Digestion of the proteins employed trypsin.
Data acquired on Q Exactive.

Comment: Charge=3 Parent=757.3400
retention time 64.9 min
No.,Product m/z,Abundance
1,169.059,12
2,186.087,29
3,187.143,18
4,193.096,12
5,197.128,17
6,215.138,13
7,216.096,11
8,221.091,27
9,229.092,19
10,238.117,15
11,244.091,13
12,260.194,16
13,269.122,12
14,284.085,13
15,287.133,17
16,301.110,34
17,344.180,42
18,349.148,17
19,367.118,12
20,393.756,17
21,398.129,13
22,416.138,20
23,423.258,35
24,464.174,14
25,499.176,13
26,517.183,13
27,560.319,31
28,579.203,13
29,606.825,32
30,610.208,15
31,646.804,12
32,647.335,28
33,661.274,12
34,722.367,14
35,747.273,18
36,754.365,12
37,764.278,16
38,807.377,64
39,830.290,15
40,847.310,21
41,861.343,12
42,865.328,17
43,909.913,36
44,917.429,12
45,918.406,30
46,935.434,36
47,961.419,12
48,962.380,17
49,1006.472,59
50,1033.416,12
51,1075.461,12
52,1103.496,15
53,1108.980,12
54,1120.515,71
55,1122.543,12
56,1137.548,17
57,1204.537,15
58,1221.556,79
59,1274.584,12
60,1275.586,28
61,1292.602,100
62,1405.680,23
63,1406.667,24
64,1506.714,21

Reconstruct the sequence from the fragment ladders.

The precursor ion at m/z 757.3400 carries charge 3+, so its neutral mass is 2268.998 Da.

The y ladder begins at 19.018 (water plus a proton) and is read from the C-terminus:
y2 260.194: +241.176 = possibly K + L/I (order not shown)
y3 423.258: +163.064 = Y
y4 560.319: +137.061 = H
y6 807.377: +247.058 = possibly C(+57.02) + S (order not shown)
y7 935.434: +128.057 = Q
y8 1006.472: +71.038 = A
y9 1120.515: +114.043 = N
y10 1221.556: +101.041 = T
y11 1292.602: +71.046 = A
y12 1405.680: +113.078 = L/I
y13 1506.714: +101.034 = T
Step from the last y ion to MH+: 763.29 = a stretch that the mass alone does not identify

b-ion series, N-terminus onward, starting at 1.007 (a proton):
b2 221.091: +220.084 = possibly G + Y (order not shown)
b3 349.148: +128.057 = Q
b4 464.174: +115.026 = D
b5 579.203: +115.029 = D
b7 764.278: +185.075 = possibly A + N, or G + Q (order not shown)
b8 865.328: +101.050 = T

These steps get as far as [220.084]QDD[185.075]TLATNAQ[247.058]HY[241.176], leaving the gaps open. Each L may be isoleucine.

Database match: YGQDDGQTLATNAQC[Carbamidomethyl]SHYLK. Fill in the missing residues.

220.084: YG, 220.085 by calculation
185.075: GQ, 185.080 by calculation
247.058: C[Carbamidomethyl]S, 247.063 by calculation
241.176: LK, 241.179 by calculation
Peptide mass: 2269.007 Da (calculated).

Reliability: almost certain, 99%
Ion assignments: {"1292.602": "y11", "1221.556": "y10", "1120.515": "y9", "807.377": "y6", "1006.472": "y8", "935.434": "y7", "423.258": "y3", "301.110": "int GQD", "560.319": "y4", "918.406": "y7-NH3", "186.087": "int GQ", "1275.586": "y11-NH3", "221.091": "b2", "1405.680": "y12", "847.310": "b8-H2O", "1506.714": "y13", "416.138": "int GQDD", "187.143": "int TL-CO", "349.148": "b3", "197.128": "int TL-H2O", "865.328": "b8", "287.133": "int GQT", "260.194": "y2", "764.278": "b7", "1204.537": "y10-NH3", "1103.496": "y9-NH3", "464.174": "b4", "215.138": "int TL", "579.203": "b5", "244.091": "int QD", "917.429": "y7-H2O", "646.804": "y11^2", "193.096": "a2", "269.122": "int GQT-H2O", "1274.584": "y11-H2O", "216.096": "int TN"}